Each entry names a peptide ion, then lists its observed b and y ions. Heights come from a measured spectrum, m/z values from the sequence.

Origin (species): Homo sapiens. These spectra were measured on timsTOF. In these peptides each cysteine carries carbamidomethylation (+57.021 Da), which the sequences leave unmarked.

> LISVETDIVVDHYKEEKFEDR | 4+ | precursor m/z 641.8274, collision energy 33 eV
314.207	617	b3
566.257	973	y4
622.301	504	y9²⁺
690.831	999	y10²⁺
694.352	782	y5
748.344	747	y11²⁺
758.393	643	b7
797.878	565	y12²⁺
847.413	582	y13²⁺
903.955	599	y14²⁺
952.437	261	y7
961.468	756	y15²⁺
1011.992	652	y16²⁺
1076.513	504	y17²⁺
1080.532	252	y8
1126.047	669	y18²⁺
1169.563	356	y19²⁺
1243.595	460	y9
1380.654	365	y10

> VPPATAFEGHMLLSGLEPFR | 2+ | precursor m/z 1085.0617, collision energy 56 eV
419.240	999	y3
466.266	259	b5
537.303	433	b6
548.283	293	y4
684.372	272	b7
718.388	377	y6
805.420	217	y7
813.414	63	b8
870.436	265	b9
918.504	398	y8
1031.588	594	y9
1138.535	370	b11
1162.629	538	y10
1251.619	363	b12
1299.688	154	y11
1356.709	63	y12
1485.752	440	y13
1632.820	126	y14

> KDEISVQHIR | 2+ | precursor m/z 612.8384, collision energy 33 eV
244.129	392	b2
288.203	607	y2
373.172	999	b3
486.256	303	b4
553.320	506	y4
652.389	734	y5
672.356	405	b6
739.421	797	y6
852.505	253	y7
981.548	266	y8

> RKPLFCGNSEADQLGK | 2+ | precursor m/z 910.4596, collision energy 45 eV
204.134	797	y2
445.277	999	y4
495.340	839	b4
631.341	308	y6
847.416	606	y8
859.461	765	b7
1178.511	457	y11
1189.578	563	b10
1325.579	393	y12

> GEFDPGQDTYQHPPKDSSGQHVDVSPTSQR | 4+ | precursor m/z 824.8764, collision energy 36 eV
449.167	300	b4
563.286	799	y10²⁺
588.310	318	y5
675.342	763	y6
731.299	599	b7
889.437	254	y8
961.472	999	y18²⁺
1226.086	854	y22²⁺

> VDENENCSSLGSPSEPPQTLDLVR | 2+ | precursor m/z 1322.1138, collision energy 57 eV
387.271	624	y3
502.298	721	y4
615.382	999	y5
701.274	694	b6
716.430	694	y6
861.304	999	b7
941.541	208	y8
1035.368	694	b9
1038.594	513	y9
1167.637	666	y10
1205.474	569	b11
1351.722	666	y12
1438.754	541	y13
1495.775	347	y14

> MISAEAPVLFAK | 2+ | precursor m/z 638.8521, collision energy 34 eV
245.132	469	b2
332.164	586	b3
365.218	419	y3
403.201	787	b4
478.302	491	y4
532.244	340	b5
577.371	212	y5
603.281	374	b6
674.424	971	y6
745.461	452	y7
874.503	167	y8
945.540	536	y9
1032.572	999	y10
1145.656	307	y11

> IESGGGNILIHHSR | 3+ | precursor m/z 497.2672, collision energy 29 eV
268.638	36	y4²⁺
381.722	400	y6²⁺
399.210	683	y3
438.264	352	y7²⁺
495.286	265	y8²⁺
501.230	320	b6
536.269	538	y4
552.307	174	y10²⁺
580.818	327	y11²⁺
624.334	999	y12²⁺
649.353	298	y5
688.855	425	y13²⁺
728.357	84	b8
762.437	796	y6
875.521	280	y7

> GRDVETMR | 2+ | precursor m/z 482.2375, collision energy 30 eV
329.157	415	b3
407.207	383	y3
428.225	389	b4
536.250	999	y4
557.268	480	b5
635.318	636	y5
658.315	337	b6
750.345	779	y6
789.356	726	b7

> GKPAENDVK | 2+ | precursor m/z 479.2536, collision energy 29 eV
361.208	827	y3
475.251	601	y4
604.294	730	y5
675.331	709	y6
772.384	999	y7
811.394	795	b8